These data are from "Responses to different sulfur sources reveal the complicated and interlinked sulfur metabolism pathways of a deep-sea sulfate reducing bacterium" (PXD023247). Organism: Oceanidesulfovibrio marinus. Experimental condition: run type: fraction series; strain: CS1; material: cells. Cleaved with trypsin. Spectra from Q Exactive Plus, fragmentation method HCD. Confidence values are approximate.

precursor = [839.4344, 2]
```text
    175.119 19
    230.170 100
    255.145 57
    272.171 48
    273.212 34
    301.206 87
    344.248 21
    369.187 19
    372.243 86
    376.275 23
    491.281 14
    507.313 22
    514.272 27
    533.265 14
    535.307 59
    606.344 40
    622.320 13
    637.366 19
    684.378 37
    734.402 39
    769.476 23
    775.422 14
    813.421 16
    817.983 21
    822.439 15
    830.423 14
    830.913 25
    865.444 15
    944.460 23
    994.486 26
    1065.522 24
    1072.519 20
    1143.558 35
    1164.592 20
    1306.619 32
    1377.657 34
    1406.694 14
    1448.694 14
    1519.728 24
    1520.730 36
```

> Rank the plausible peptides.
[TMT6plex]-AAYAQMEAVGANPR
Estimated confidence: near certain

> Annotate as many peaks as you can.
175.119,y1
230.170,cleaved tag
255.145,y2-NH3
272.171,y2
273.212,a1
301.206,b1
344.248,a2
369.187,y3-NH3
372.243,b2
507.313,a3
514.272,y5
535.307,b3
606.344,b4
684.378,y7
734.402,b5
813.421,y8
830.423,parent-H2O^2+
830.913,parent-NH3^2+
865.444,b6
944.460,y9
994.486,b7
1065.522,b8
1072.519,y10
1143.558,y11
1164.592,b9
1306.619,y12
1377.657,y13
1406.694,b12

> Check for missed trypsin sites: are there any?
Zero.

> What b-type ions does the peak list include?
b1, b2, b3, b4, b5, b6, b7, b8, b9 and b12.